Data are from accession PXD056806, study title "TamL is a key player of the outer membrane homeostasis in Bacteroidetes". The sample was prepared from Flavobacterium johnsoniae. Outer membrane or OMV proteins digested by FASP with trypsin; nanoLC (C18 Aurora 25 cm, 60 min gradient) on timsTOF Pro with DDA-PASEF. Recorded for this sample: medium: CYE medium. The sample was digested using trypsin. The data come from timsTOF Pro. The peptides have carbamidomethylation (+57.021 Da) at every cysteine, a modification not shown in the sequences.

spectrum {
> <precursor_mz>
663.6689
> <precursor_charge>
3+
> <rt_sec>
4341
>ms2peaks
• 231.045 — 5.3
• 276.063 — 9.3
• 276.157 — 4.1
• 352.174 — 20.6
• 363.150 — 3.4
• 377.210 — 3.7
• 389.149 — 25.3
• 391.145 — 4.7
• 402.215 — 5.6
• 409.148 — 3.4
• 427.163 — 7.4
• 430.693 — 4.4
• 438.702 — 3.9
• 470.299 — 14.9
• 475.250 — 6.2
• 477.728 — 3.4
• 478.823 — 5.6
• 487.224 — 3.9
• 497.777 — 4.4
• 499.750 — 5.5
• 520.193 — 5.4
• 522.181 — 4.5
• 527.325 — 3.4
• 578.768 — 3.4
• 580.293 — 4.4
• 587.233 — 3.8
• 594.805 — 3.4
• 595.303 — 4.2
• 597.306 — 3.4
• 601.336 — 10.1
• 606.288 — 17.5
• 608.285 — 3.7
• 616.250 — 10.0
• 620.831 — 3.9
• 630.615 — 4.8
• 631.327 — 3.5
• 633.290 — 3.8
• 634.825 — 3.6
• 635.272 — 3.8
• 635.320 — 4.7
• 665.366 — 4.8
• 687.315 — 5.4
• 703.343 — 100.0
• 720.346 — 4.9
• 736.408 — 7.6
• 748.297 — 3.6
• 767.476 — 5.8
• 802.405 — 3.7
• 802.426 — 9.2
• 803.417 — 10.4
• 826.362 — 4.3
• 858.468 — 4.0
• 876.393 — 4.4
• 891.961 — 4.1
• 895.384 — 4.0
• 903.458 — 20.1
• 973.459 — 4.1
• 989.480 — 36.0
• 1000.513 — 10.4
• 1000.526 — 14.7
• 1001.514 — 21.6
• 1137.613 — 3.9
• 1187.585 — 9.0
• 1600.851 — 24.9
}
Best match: CN[Deamidated]LMLDKIPTVPMAQEK
Posterior probability: 0.99
Next best: none
Precursor error: +3.4 ppm
Share of listed intensity explained: 60%
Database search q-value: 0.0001
Measured neutral mass: 1987.985 Da
Peak identities: 276.063 -> b2+ | 276.157 -> y2+ | 352.174 -> y6++ | 389.149 -> b3+ | 438.702 -> b7++ | 470.299 -> int(LDKI) | 475.250 -> y4+ | 520.193 -> b4+ | 597.306 -> int(PTVPMA) | 606.288 -> y5+ | 616.250 -> b5-NH3+ | 634.825 -> b11-H2O++ | 635.320 -> b11-NH3++ | 703.343 -> y6+ | 748.297 -> b6+ | 802.405 -> y7+ | 876.393 -> b7+ | 903.458 -> y8+ | 989.480 -> b8+ | 1000.513 -> y9+ | 1187.585 -> b10+ | 1600.851 -> y14+